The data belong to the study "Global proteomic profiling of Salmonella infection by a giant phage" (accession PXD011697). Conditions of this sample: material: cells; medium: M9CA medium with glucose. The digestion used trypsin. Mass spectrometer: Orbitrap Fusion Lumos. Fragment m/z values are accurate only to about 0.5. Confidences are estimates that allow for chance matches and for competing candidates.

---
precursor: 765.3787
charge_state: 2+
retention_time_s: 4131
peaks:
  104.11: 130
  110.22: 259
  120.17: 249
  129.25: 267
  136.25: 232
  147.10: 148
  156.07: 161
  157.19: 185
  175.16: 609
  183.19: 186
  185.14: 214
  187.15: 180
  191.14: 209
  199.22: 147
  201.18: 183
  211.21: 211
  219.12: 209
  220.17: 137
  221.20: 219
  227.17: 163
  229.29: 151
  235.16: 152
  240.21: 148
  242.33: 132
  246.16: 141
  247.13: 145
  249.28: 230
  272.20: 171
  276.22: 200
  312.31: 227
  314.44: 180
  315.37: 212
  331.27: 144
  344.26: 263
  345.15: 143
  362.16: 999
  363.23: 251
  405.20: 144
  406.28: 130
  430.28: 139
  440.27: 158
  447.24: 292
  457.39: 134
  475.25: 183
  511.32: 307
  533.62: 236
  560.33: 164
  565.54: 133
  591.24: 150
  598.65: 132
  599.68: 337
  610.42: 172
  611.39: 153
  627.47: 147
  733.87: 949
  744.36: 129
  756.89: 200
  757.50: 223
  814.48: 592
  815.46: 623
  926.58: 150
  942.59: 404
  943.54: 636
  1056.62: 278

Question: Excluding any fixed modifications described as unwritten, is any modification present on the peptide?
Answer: No reportable modification.

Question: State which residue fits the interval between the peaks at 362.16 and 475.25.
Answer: The interval measures 113.09 and matches leucine or isoleucine (L/I), residue mass 113.08.

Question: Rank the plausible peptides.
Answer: {"MDDLLQGFVAQHR": 0.99}

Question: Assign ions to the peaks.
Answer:
110.22,immonium H
120.17,immonium F
157.19,y1-H2O+
175.16,y1+
219.12,a2+
247.13,b2+
312.31,y2+
362.16,b3+
363.23,b3+ 13C
440.27,y3+
447.24,a4+
475.25,b4+
511.32,y4+
560.33,a5+
610.42,y5+
757.50,y6+
814.48,y7+
942.59,y8+

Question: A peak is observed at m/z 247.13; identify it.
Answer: m/z 247.13 is due to b2+, that is, the first 2 residues (MD), charge 1+.

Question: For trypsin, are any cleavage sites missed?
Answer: The peptide contains none.

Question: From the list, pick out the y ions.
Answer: y1, y2, y3, y4, y5, y6, y7 and y8.

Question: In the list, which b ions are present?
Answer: b2, b3 and b4.